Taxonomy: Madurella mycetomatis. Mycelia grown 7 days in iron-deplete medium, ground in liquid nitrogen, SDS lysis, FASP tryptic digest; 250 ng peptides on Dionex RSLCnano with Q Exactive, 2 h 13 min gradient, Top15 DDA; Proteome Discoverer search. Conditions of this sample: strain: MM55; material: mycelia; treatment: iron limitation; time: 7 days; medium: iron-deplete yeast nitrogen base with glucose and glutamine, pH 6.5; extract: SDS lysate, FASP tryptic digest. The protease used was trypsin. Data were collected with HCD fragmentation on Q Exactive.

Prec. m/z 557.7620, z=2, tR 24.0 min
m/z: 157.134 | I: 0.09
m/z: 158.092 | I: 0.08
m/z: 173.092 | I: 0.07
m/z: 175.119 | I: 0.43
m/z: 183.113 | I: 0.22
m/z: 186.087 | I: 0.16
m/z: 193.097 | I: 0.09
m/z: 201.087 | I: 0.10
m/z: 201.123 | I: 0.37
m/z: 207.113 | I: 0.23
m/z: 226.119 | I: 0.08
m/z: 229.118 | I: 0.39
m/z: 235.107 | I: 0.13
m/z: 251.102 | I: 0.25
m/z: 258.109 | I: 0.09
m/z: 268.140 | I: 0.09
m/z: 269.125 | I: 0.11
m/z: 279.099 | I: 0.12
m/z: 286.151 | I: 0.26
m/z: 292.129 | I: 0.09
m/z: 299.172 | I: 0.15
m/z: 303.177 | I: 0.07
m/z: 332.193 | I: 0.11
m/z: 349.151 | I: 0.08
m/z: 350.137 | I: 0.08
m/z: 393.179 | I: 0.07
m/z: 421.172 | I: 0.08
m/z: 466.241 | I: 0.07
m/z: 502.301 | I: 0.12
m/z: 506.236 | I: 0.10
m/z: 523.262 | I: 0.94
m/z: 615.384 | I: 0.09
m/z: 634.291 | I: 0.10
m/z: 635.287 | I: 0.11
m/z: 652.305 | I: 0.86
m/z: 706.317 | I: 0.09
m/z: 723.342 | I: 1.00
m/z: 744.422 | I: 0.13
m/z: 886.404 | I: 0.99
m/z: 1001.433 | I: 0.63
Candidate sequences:
1. IDYAEGYQR | near certain, 99%
Formula: C49H71N13O17
Monoisotopic mass: 1113.5091 Da
Precursor error: +0.3 ppm
Share of listed intensity explained: 83%
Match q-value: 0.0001
Species: Madurella mycetomatis
Order taken from the database: none
Peak assignments:
- y1-NH3, 158.092
- internal-AE-CO, 173.092
- y1, 175.119
- internal-AE, 201.087
- a2, 201.123
- internal-YA-CO, 207.113
- b2, 229.118
- internal-YA, 235.107
- internal-DY-CO, 251.102
- internal-AEG, 258.109
- internal-DY, 279.099
- y2-NH3, 286.151
- internal-YQ, 292.129
- y2, 303.177
- internal-GYQ, 349.151
- internal-DYA, 350.137
- internal-YAEG, 421.172
- y3, 466.241
- y4-NH3, 506.236
- y4, 523.262
- y5-H2O, 634.291
- y5, 652.305
- y6-NH3, 706.317
- y6, 723.342
- y7, 886.404
- y8, 1001.433